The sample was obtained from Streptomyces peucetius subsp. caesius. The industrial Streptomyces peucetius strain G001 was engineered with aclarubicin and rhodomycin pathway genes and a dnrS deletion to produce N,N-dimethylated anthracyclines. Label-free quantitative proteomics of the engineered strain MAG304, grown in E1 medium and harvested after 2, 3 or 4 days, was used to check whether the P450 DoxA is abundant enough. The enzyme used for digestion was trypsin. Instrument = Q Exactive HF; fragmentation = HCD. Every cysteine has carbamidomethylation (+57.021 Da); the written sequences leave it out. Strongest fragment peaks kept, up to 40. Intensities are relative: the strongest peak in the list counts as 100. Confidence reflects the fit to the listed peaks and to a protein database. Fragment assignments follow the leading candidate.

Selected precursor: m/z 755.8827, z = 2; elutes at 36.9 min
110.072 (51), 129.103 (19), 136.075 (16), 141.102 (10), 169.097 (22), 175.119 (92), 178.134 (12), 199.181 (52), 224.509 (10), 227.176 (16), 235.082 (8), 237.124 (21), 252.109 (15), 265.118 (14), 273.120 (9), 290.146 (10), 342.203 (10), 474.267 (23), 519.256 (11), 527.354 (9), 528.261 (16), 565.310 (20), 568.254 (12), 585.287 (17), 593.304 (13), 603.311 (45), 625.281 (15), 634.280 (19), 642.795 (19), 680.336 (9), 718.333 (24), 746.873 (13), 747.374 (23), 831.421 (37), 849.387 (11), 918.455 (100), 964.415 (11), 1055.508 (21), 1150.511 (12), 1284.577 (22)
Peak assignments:
  918.455 y8+
  175.119 y1+
  199.181 a2+
  110.072 imm H
  603.311 y5+
  831.421 y7+
  718.333 y6+
  474.267 y4+
  747.374 p-NH3++
  1284.577 y11+
  1055.508 y9+
  565.310 a5+
  634.280 y11-NH3++
  642.795 y11++
  585.287 y10++
  528.261 y9++
  227.176 b2+
  252.109 int. NH
  593.304 b5+
  746.873 p-H2O++
  290.146 y2+
  342.203 b3+
  680.336 b6+
  273.120 y2-NH3+
Candidate peptides:
  LIDNHSLDEAIDR (confidence 99%)
Elemental formula: C63H103N19O24
Calculated monoisotopic mass: 1509.7423 Da
Mass error: +5.6 ppm
Explained intensity: 76%
Bonds covered: 10 of 12
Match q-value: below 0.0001
Organism: Streptomyces peucetius
Precursor neutral mass: 1509.751 Da
Order not shown by the fragments: A10-I11